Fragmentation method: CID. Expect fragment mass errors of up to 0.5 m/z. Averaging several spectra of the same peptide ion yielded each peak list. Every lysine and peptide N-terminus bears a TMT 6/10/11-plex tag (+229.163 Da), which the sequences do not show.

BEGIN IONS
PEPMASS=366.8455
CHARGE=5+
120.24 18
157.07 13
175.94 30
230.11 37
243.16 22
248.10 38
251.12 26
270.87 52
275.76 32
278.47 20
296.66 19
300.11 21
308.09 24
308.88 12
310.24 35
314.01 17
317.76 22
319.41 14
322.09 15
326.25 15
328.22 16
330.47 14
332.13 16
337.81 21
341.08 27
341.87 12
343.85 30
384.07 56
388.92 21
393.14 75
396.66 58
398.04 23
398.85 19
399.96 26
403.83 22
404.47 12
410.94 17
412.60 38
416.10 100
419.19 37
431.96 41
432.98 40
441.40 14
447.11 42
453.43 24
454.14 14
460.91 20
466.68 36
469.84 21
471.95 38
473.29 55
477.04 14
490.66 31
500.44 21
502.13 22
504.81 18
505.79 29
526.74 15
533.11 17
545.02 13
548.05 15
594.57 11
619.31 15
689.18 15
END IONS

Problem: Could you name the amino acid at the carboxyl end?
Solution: K (lysine).

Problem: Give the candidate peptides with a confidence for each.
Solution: GENLKKPK (85%)

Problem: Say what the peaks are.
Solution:
322.09 → b4^2+
396.66 → y4^3+
416.10 → b2 or y3^2+
473.29 → y2
594.57 → y4^2+

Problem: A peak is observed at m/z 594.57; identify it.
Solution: That's y4^2+ at m/z 594.57, in other words the last 4 residues (KKPK), charge 2+.